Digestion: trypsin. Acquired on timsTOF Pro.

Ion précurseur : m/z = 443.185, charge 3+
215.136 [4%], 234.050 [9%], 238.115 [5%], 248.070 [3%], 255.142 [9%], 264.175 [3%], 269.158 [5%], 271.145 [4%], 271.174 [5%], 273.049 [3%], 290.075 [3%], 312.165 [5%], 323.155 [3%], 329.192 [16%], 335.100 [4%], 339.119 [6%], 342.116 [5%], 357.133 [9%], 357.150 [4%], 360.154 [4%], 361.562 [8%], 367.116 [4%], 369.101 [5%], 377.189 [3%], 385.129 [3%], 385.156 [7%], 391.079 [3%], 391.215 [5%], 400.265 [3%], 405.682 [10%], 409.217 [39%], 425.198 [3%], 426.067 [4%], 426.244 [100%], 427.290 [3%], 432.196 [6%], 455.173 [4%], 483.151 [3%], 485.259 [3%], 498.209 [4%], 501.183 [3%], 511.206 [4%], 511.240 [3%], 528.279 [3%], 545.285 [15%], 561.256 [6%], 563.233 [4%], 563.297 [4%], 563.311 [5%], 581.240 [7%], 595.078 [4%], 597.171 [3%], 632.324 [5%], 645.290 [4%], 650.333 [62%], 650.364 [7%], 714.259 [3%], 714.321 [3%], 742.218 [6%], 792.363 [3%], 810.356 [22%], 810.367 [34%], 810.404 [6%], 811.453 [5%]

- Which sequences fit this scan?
  DC[Carbamidomethyl]EIC[Carbamidomethyl]SHPGPR
ID confidence: 98%

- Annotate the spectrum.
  {"y4": 426.24, "y6": 650.33, "y4-NH3": 409.22, "y7": 810.37, "y3": 329.19, "y7 2+": 405.68, "y2-NH3": 255.14, "y3-NH3": 312.17, "y6-H2O": 632.32, "y5": 563.31, "C[Carbamidomethyl]SH-H2O internal": 367.12, "IC[Carbamidomethyl]SH internal": 498.21, "a2": 248.07, "y7-H2O": 792.36, "C[Carbamidomethyl]SH internal": 385.13}

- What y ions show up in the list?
  y3, y4, y5, y6 and y7.

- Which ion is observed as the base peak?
  The annotation at m/z 426.244 is y4, which stands for the last 4 residues (PGPR), charge 1+.